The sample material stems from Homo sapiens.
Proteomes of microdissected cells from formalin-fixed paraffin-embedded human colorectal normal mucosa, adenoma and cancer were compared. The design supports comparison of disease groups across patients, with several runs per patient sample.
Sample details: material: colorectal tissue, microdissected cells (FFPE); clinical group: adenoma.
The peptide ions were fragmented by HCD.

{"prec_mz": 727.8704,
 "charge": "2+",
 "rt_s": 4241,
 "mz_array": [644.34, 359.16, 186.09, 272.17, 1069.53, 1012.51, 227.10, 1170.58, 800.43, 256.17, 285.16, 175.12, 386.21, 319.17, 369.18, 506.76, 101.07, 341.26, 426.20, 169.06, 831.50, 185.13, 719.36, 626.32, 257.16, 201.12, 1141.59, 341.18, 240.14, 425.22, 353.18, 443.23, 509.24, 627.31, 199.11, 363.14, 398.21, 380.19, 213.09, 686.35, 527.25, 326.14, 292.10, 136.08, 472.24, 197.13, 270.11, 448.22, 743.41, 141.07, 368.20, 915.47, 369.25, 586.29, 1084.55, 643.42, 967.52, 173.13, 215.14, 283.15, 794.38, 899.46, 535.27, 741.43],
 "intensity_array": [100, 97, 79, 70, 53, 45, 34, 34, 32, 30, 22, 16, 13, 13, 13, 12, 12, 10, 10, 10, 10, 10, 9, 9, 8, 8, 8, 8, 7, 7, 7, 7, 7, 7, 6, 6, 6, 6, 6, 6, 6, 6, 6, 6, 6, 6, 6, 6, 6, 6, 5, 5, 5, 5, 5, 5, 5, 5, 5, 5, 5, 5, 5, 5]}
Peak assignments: {"y1": 175.12, "y3": 319.17, "y4": 448.22, "y6": 644.34, "y7": 743.41, "y8": 800.43, "y10": 1012.51, "y10 2+": 506.76, "y11": 1069.53, "y11 2+": 535.27, "y12": 1170.58, "b2": 186.09, "b3": 285.16, "b4": 386.21, "b5": 443.23, "y6-NH3": 627.31, "b2-NH3": 169.06, "b4-H2O": 368.20, "b4-NH3": 369.18, "b5-H2O": 425.22, "b5-NH3": 426.20, "b9-NH3": 794.38, "a3": 257.16, "p-NH3 2+": 719.36, "internal-VT-CO": 173.13, "internal-VP": 197.13, "internal-VT": 201.12, "internal-PD": 213.09, "internal-GPD": 270.11}
Putative peptide: ANVTGPDGVPVEGSR
Assignment confidence: very high
Alternative assignments: none found
Molecular formula: C60H99N19O23; Calculated mass: 1453.7161 Da; Precursor error: +7.0 ppm; Explained intensity: 56%; From protein: Y-box-binding protein 3 (YBX3, P16989); Protein positions: 155-169; Organism: Homo sapiens; Precursor neutral mass: 1453.726 Da; Residues the ladder does not order: A1-N2, P6-D7, P10-V11, G13-S14